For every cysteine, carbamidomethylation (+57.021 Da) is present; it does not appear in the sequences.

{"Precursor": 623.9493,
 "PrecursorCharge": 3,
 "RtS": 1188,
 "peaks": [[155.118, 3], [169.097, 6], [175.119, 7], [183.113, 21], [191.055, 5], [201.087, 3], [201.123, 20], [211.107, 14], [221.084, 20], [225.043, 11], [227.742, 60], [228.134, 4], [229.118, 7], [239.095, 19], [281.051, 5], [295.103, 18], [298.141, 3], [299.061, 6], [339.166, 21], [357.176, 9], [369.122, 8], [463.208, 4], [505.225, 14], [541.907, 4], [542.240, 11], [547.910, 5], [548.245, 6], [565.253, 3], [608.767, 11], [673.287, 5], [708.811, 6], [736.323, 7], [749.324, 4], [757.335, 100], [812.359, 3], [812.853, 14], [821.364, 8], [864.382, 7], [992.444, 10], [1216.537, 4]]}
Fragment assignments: 169.10: internal PA, 175.12: y1, 201.09: internal AE, 201.12: a2, 211.11: b2-H2O, 228.13: internal VQ, 229.12: b2, 298.14: internal PAE, 339.17: b3-H2O, 357.18: b3, 463.21: y3, 505.23: y12+++, 547.91: y13+++, 548.25: y13+++ isotope, 565.25: y8++, 608.77: y9++, 673.29: y10++, 708.81: y11++, 736.32: y5, 757.34: y12++, 812.36: y13-H2O++, 812.85: y13-NH3++, 821.36: y13++, 864.38: y6, 992.44: y7, 1216.54: y9
Best hit: EVQPAESHQQLCCQR
Confidence: almost certain, 99%
Calculated mass: 1868.8258 Da
Cleavages seen: 11 of 14
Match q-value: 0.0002
Neutral mass: 1868.826 Da
Order taken from the database: E1-V2, L11-C12, C13-Q14

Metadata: Enzyme: trypsin. Fragmentation was carried out by HCD.